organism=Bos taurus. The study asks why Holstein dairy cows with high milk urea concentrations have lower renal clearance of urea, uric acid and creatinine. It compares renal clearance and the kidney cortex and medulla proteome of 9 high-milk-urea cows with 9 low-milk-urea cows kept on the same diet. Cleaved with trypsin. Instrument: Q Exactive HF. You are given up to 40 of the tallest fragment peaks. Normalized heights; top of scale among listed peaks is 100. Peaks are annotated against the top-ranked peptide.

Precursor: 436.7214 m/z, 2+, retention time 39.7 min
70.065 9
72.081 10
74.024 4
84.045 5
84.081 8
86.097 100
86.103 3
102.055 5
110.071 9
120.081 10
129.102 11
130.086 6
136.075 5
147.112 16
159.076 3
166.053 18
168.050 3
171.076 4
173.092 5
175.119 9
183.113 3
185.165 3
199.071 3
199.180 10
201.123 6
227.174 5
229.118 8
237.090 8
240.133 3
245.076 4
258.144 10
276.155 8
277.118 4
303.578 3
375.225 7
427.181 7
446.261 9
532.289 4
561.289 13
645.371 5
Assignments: 147.112 y1, 276.155 y2, 375.225 y3, 446.261 y4, 561.289 y5, 199.071 b2, 427.181 b4, 129.102 y1-H2O, 130.086 y1-NH3, 258.144 y2-H2O, 84.045 a1, 171.076 a2, 183.113 SL-H2O internal, 201.123 SL internal, 229.118 LD internal, 72.081 immonium V, 84.081 immonium K-NH3, 86.097 immonium L/I, 102.055 immonium E
Proposed sequence: [Gln->pyro-Glu]-QSLDAVEK
Est. probability: 0.99
Other candidates: none
Modifications: cyclisation to pyroglutamate on the N-terminus
Elemental formula: C37H61N9O15
Calculated mass: 871.4287 Da
Mass error: -0.5 ppm
Explained intensity: 66%
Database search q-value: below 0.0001
Stretches of unproven order: Q1-S2